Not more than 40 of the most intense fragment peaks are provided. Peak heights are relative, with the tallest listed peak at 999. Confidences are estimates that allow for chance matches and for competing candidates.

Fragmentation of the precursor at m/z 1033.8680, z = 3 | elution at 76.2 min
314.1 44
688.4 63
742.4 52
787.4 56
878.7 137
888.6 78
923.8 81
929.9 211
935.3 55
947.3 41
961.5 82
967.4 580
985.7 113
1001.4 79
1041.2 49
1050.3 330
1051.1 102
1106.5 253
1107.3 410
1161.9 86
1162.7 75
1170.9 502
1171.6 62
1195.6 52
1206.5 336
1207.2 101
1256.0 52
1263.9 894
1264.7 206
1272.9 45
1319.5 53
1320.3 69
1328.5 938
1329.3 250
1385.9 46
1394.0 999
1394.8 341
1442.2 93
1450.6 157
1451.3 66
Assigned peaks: 314.1 (b3+), 742.4 (b7-H2O+), 878.7 (y16++), 888.6 (b8+), 923.8 (y25-H2O+++ or y25-NH3+++), 929.9 (y25+++), 935.3 (y17++), 967.4 (y26+++), 985.7 (y18++), 1001.4 (b9+), 1041.2 (y19-H2O++), 1050.3 (y19++), 1106.5 (y20++), 1161.9 (y21-H2O++), 1170.9 (y21++), 1206.5 (y22++ or b22++), 1263.9 (y23++ or b23++), 1272.9 (y11+), 1328.5 (y24++), 1394.0 (y25++), 1442.2 (b26++), 1450.6 (y26++)
Peptide call: SLIMEDAQIETLALDIADALRQDQLDAK
Match confidence: good, 90%
Modifications: none | Monoisotopic mass: 3098.5805 Da | Explained intensity: 74% | Bonds covered: 11 of 27 | Precursor neutral mass: 3098.582 Da | Residues the ladder does not order: S1-L2, E5-A7, A13-A17, D18-D26, A27-K28

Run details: Conditions of this sample: run type: fraction series; organism: Methanosaeta and Candidatus Velamenicoccus archaeovorus (enrichment culture); material: cells; medium: methanogenic medium with limonene as carbon source; fraction: gel slice 10. Protease used: trypsin. The spectra come from LTQ Orbitrap Velos, and fragmentation was by CID. Fragment tolerance: 0.5 m/z.